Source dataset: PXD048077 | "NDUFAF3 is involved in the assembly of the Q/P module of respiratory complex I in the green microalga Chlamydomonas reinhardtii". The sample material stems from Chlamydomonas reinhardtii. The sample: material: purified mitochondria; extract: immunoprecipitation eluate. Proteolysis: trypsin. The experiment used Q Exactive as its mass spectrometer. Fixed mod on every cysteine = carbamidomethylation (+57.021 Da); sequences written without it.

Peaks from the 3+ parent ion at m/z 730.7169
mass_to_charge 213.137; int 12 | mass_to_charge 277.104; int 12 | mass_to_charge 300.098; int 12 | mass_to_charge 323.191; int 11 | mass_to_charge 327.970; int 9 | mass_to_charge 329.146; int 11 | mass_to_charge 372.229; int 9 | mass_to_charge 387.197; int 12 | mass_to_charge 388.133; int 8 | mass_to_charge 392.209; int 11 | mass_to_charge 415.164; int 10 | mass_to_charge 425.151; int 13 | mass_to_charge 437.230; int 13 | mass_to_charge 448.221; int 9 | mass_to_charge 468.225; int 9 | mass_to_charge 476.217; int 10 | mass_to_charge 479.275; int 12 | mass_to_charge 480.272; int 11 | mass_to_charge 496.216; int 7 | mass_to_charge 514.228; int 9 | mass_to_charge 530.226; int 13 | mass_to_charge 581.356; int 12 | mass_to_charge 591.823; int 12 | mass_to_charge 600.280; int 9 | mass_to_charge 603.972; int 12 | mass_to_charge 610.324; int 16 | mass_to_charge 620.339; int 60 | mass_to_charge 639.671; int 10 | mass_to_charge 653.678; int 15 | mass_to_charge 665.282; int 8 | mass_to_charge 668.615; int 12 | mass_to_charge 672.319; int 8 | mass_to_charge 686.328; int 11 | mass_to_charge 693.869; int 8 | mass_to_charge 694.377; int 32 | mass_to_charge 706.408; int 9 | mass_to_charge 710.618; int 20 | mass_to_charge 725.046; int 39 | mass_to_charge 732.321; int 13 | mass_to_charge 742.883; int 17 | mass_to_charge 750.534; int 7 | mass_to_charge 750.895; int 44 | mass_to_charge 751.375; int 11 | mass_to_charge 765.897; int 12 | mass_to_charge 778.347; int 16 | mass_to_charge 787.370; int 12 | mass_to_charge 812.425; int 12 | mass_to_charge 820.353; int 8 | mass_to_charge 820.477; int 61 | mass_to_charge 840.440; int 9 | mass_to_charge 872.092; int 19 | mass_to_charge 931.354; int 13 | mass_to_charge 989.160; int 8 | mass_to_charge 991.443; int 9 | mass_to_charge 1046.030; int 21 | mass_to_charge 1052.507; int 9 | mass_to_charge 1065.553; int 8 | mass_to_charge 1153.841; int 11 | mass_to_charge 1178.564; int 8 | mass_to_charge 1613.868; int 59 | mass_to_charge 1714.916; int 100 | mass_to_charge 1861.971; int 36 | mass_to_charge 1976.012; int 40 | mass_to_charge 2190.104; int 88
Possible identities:
1. VN[Deamidated]NFTLNFGPQHPAAHGVLR (moderate, 70%)
2. VNN[Deamidated]FTLNFGPQHPAAHGVLR (very low, 30%)
Protein match: NADH dehydrogenase subunit 7 (CHLRE_09g405850v5, Q6V9A8); Residues: 81-100; Species: Chlamydomonas reinhardtii; Precursor neutral mass: 2189.129 Da
Peak labels (top candidate):
- y5, 581.356
- y8, 820.477
- y9(2+), 479.275
- y11(2+), 591.823
- y12(2+), 620.339
- y13(2+), 693.869
- y14(2+), 750.895
- y15, 1613.868
- y16, 1714.916
- y17, 1861.971
- y18, 1976.012
- y19(2+), 1046.030
- b3, 329.146
- b4, 476.217
- y7-NH3, 706.408
- b7-NH3, 787.370
- b9-NH3, 991.443
- a4, 448.221
- p-NH3(3+), 725.046